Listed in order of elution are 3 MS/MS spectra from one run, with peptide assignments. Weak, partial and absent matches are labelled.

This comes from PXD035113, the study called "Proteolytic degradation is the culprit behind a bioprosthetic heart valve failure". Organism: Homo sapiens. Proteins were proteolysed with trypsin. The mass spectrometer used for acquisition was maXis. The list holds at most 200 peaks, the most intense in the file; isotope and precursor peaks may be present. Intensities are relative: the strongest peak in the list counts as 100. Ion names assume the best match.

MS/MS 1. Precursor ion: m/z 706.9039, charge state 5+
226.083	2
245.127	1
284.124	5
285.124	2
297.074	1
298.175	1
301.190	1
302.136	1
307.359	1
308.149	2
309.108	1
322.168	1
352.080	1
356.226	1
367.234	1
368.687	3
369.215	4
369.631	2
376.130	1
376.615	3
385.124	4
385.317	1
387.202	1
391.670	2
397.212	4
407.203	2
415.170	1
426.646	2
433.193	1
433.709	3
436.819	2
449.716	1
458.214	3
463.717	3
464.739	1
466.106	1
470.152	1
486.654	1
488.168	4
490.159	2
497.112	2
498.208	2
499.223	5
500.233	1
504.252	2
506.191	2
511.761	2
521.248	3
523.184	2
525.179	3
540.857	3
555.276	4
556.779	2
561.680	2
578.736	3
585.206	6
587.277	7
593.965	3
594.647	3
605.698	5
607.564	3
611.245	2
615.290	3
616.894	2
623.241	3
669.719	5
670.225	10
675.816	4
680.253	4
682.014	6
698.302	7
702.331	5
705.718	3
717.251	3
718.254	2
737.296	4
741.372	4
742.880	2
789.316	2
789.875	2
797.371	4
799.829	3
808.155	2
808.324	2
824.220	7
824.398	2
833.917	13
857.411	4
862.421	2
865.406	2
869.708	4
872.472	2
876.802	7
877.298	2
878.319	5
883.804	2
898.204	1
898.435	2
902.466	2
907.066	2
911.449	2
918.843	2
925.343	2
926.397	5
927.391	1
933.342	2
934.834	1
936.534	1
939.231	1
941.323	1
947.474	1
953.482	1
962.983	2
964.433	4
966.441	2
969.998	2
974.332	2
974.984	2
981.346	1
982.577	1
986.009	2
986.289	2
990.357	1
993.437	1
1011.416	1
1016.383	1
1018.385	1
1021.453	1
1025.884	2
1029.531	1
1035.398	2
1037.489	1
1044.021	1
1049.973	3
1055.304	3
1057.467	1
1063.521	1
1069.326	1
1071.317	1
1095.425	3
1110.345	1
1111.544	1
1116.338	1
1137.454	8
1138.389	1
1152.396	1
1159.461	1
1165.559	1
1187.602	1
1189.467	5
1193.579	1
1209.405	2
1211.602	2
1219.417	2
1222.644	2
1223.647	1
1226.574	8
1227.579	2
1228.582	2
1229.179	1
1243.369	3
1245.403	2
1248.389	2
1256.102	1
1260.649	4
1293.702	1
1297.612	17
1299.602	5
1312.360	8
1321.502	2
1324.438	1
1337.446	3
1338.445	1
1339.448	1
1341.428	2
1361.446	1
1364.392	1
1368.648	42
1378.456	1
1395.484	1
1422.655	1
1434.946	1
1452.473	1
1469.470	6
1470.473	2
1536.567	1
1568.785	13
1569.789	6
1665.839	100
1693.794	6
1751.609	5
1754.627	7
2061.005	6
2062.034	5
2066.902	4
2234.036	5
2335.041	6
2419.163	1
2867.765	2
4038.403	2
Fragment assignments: 1665.839 [y15], 1368.648 [y12], 1297.612 [y11], 1568.785 [y14], 1226.574 [y10], 698.302 [b6], 876.802 [b15²⁺], 1569.789 [y14 iso1], 1469.470 [b12], 284.124 [int(PAD)], 926.397 [b8], 2062.034 [y19], 555.276 [int(PSLAAD)], 797.371 [b7], 385.124 [b3], 741.372 [y13²⁺], 369.215 [int(PSLA)], 397.212 [int(PADL)], 675.816 [y12-H2O²⁺], 521.248 [y4], 368.687 [y6²⁺], 824.398 [y15-H2O²⁺], 498.208 [b4], 933.342 [b16²⁺], 865.406 [y7], 877.298 [b15²⁺ iso1], 1227.579 [y10 iso1], 1228.582 [y10 iso2], 1470.473 [b12 iso1], 298.175 [int(LPS)], 1016.383 [b18-H2O²⁺], 322.168 [y8³⁺], 947.474 [y17²⁺], 1111.544 [y9], 1452.473 [b12-NH3]
Suggested sequence: SHC[Carbamidomethyl]IAEVENDEM[Oxidation]PADLPSLAADFVESKDVC[Carbamidomethyl]K plus a calcium ion in place of two protons (+37.947 Da), site not determined, probability 0.85 / SHC[Carbamidomethyl]IAEVENDEMP[Oxidation]ADLPSLAADFVESKDVC[Carbamidomethyl]K with a calcium ion in place of two protons (+37.947 Da) (unlocalised), probability 0.05
Taxon: Homo sapiens

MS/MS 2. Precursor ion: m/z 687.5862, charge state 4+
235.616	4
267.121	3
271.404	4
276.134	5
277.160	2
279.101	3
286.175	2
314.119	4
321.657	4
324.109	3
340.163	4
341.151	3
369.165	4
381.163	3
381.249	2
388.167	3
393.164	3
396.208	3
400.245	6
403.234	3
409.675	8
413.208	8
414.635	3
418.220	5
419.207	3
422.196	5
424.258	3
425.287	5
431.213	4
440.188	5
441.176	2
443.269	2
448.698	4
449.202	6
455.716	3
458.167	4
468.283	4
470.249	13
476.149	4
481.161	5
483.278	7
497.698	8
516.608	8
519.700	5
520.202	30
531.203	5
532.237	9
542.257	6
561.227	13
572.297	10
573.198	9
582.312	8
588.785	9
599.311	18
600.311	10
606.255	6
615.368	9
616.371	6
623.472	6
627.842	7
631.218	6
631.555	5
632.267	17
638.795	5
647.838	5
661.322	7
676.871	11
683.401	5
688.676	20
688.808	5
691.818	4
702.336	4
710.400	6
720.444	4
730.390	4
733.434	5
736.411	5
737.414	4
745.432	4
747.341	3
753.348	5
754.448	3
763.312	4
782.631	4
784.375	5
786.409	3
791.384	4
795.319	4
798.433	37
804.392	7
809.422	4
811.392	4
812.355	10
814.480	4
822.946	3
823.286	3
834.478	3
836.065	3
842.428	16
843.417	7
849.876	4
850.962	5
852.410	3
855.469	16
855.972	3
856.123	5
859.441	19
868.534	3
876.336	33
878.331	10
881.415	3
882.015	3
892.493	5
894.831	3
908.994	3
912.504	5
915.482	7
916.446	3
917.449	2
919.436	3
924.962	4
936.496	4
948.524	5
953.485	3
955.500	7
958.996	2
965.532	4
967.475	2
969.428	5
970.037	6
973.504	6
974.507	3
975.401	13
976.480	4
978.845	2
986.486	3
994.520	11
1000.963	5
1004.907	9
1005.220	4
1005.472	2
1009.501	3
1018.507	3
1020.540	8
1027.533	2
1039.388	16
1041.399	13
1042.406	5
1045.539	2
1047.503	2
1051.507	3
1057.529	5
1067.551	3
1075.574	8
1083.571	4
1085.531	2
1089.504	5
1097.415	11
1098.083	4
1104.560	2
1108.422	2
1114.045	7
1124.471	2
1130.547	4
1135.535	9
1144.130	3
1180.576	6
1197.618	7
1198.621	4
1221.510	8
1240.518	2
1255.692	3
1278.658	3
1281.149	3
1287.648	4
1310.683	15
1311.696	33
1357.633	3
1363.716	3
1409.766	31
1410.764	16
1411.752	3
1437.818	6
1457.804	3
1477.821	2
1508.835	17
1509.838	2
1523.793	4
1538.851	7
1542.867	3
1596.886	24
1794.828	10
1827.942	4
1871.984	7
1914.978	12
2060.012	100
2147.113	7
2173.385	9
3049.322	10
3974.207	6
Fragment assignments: 798.433 [y13²⁺], 876.336 [b7], 1409.766 [y11], 520.202 [b8²⁺], 599.311 [y9²⁺], 1508.835 [y12], 632.267 [b5], 1410.764 [y11 iso1], 1039.388 [b8], 842.428 [y6], 1310.683 [y10], 561.227 [b4], 975.401 [b8-CH4SO], 573.198 [int(PC[Carbamidomethyl]AED)], 1221.510 [b10-H2O], 413.208 [y6-NH3²⁺], 1197.618 [y9], 955.500 [y7], 1871.984 [y15], 1180.576 [y9-NH3], 1130.547 [b19-H2O²⁺], 1083.571 [y8], 936.496 [y15²⁺], 476.149 [int(C[Carbamidomethyl]AED)], 1198.621 [y9 iso1], 916.446 [p³⁺], 381.163 [b6²⁺], 1509.838 [y12 iso1], 286.175 [int(SVV)], 1085.531 [y18-NH3²⁺]
Suggested sequence: RM[Oxidation]PC[Carbamidomethyl]AEDYLSVVLNQLC[Carbamidomethyl]VLH[Carbamidomethyl]EK, probability 0.35 / RMP[Oxidation]C[Carbamidomethyl]AEDYLSVVLNQLC[Carbamidomethyl]VLH[Carbamidomethyl]EK, probability 0.15 / RM[Oxidation]PC[Carbamidomethyl]AEDYLSVVLNQLC[Carbamidomethyl]VLHE[Carbamidomethyl]K, probability 0.15

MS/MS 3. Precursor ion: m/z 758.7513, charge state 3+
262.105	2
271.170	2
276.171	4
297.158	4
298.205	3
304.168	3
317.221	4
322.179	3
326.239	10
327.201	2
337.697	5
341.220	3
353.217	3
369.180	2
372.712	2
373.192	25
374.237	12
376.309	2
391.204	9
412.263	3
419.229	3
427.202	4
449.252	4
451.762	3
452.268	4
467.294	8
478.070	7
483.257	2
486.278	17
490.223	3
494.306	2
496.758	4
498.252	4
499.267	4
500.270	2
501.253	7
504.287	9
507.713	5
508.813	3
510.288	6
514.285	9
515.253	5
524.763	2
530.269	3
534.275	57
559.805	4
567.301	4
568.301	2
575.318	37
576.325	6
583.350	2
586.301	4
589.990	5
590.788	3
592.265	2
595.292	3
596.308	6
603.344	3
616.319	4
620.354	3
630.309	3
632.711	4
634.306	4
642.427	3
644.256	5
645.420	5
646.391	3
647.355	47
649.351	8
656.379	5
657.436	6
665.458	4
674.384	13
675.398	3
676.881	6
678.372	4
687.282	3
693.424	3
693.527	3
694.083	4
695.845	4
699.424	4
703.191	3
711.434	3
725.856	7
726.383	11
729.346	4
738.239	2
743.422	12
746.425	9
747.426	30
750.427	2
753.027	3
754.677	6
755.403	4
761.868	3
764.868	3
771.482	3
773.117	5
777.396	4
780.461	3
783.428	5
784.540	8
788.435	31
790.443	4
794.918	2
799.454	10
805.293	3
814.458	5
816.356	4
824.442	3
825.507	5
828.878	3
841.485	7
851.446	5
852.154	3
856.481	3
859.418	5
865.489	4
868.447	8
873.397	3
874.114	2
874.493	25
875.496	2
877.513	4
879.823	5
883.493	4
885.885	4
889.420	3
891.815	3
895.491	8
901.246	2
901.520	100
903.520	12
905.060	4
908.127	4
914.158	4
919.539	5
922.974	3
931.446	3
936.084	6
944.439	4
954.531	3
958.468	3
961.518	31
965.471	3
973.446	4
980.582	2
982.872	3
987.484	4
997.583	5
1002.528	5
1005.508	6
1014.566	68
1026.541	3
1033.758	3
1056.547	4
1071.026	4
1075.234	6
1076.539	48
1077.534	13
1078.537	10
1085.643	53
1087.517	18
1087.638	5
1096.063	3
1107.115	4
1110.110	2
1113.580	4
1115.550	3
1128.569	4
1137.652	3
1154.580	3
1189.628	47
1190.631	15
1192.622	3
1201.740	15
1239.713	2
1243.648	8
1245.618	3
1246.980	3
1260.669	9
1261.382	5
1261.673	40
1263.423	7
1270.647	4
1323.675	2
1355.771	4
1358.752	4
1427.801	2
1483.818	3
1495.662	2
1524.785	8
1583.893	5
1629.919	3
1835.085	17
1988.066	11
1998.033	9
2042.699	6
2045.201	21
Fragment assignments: 901.520 [b8], 534.275 [y5], 1085.643 [b10], 1076.539 [y10], 1189.628 [y11], 647.355 [y6], 575.318 [b5], 788.435 [b7], 961.518 [y9], 373.192 [b3-H2O], 874.493 [y8], 486.278 [b4-H2O], 1190.631 [y11 iso1], 1077.534 [y10 iso1], 674.384 [b6], 374.237 [y4], 1078.537 [y10 iso2], 1260.669 [y12], 391.204 [b3], 746.425 [y7], 504.287 [b4], 1243.648 [y12-NH3], 841.485 [y16-H2O²⁺], 501.253 [int(QVLC[Carbamidomethyl])], 576.325 [b5 iso1], 997.583 [b9-NH3], 656.379 [b6-H2O], 883.493 [b8-H2O], 317.221 [y3], 678.372 [y13-H2O²⁺], 276.171 [a2], 530.269 [y10-NH3²⁺], 304.168 [b2], 341.220 [int(NLI)], 419.229 [int(FSLA)], 875.496 [y8 iso1]
Suggested sequence: [Carbamidomethyl]-VFSLAVNLIAIDSQVLC[Carbamidomethyl]GAVK, probability 0.35